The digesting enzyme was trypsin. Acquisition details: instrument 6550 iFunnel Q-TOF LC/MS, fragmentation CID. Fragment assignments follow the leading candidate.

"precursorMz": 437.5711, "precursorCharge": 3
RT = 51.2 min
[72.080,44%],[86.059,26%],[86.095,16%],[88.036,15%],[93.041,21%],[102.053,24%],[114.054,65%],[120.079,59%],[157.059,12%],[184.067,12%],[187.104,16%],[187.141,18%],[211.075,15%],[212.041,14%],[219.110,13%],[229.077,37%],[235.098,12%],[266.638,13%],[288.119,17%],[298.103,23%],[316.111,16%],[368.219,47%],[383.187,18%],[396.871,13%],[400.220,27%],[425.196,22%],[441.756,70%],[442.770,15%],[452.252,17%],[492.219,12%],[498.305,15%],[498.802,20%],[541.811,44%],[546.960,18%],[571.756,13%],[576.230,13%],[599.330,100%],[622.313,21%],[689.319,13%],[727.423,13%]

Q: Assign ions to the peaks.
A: 368.22 -> y_6^2, 441.76 -> y_7^2 +F, 498.31 -> y_8^2 +I, 541.81 -> y_9^2 +S, 599.33 -> y_10^2 +D, 114.05 -> b_1 +[+42.0106]-A, 229.08 -> b_2 +D, 316.11 -> b_3 +S, 298.10 -> b_3-18, 425.20 -> b_8-18^2, 86.06 -> a_1, 288.12 -> a_3, 86.10 -> immonium L/I, 120.08 -> immonium F

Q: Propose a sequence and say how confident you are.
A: [+42.0106]-ADSIFGHPLRR
P(correct): 0.99

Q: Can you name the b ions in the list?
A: b1, b2 and b3.

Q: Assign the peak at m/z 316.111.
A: Ion: b_3. m/z: 316.111. Corresponds to the first 3 residues (ADS), charge 1+.

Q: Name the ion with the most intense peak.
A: The peak at m/z 599.330 is assigned to y_10^2, which represents the last 10 residues (DSIFGHPLRR), charge 2+.

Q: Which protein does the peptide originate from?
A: SHSP domain-containing protein (L484_005024, W9RRW7, Morus notabilis), residues 2 to 12.